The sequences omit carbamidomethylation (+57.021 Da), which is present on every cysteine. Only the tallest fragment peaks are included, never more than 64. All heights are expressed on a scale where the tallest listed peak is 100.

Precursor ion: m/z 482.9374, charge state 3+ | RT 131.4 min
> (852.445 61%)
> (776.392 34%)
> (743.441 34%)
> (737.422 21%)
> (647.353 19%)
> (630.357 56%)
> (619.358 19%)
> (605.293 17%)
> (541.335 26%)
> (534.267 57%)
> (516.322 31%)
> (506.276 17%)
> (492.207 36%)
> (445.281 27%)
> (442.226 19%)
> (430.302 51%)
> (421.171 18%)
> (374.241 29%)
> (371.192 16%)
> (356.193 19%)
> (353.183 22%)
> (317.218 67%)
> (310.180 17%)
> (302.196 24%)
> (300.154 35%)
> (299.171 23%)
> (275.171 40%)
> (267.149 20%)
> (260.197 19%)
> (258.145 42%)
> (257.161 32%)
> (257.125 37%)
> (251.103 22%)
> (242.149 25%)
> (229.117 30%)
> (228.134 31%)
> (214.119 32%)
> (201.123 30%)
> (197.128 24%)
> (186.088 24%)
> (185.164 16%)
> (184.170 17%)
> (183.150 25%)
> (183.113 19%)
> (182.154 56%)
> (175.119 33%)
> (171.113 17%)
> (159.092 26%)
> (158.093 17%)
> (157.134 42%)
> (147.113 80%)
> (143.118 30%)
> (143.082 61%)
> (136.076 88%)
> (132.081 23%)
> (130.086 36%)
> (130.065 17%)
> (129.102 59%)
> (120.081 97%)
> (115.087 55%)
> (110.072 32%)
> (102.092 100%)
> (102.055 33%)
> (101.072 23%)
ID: AAAIDYVLNAAVQK
Match probability: 99%
Molecular formula: C65H107N17O20
Monoisotopic mass: 1445.7878 Da
Precursor mass error: +1.8 ppm
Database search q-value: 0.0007
From protein: Uncharacterized protein E02H1.5 (E02H1.5, Q09526)
Residues: 76-89
Peak identities:
> (852.445 61%) (n/a)
> (776.392 34%) (n/a)
> (743.441 34%) (y7)
> (737.422 21%) (n/a)
> (647.353 19%) (n/a)
> (630.357 56%) (y6)
> (619.358 19%) (n/a)
> (605.293 17%) (b6)
> (541.335 26%) (n/a)
> (534.267 57%) (n/a)
> (516.322 31%) (n/a)
> (506.276 17%) (n/a)
> (492.207 36%) (n/a)
> (445.281 27%) (y4)
> (442.226 19%) (b5)
> (430.302 51%) (n/a)
> (421.171 18%) (n/a)
> (374.241 29%) (y3)
> (371.192 16%) (internal-AAID)
> (356.193 19%) (internal-NAAV)
> (353.183 22%) (n/a)
> (317.218 67%) (n/a)
> (310.180 17%) (n/a)
> (302.196 24%) (n/a)
> (300.154 35%) (internal-AID)
> (299.171 23%) (internal-LNA)
> (275.171 40%) (y2)
> (267.149 20%) (n/a)
> (260.197 19%) (n/a)
> (258.145 42%) (y2-NH3)
> (257.161 32%) (y2-H2O)
> (257.125 37%) (internal-NAA)
> (251.103 22%) (n/a)
> (242.149 25%) (internal-AAV)
> (229.117 30%) (n/a)
> (228.134 31%) (n/a)
> (214.119 32%) (b3)
> (201.123 30%) (n/a)
> (197.128 24%) (n/a)
> (186.088 24%) (n/a)
> (185.164 16%) (n/a)
> (184.170 17%) (n/a)
> (183.150 25%) (n/a)
> (183.113 19%) (n/a)
> (182.154 56%) (n/a)
> (175.119 33%) (n/a)
> (171.113 17%) (n/a)
> (159.092 26%) (n/a)
> (158.093 17%) (n/a)
> (157.134 42%) (n/a)
> (147.113 80%) (y1)
> (143.118 30%) (n/a)
> (143.082 61%) (b2)
> (136.076 88%) (Imm-Y)
> (132.081 23%) (n/a)
> (130.086 36%) (y1-NH3)
> (130.065 17%) (n/a)
> (129.102 59%) (y1-H2O)
> (120.081 97%) (n/a)
> (115.087 55%) (a2)
> (110.072 32%) (n/a)
> (102.092 100%) (n/a)
> (102.055 33%) (n/a)
> (101.072 23%) (Imm-Q)

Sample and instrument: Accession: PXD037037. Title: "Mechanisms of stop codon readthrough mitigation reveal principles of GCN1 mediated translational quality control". The study covers Caenorhabditis elegans and Homo sapiens. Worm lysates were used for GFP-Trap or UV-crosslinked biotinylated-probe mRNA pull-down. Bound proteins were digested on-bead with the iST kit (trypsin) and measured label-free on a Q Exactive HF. Enzyme used for proteolysis: trypsin. Which instrument and fragmentation? Q Exactive HF and HCD.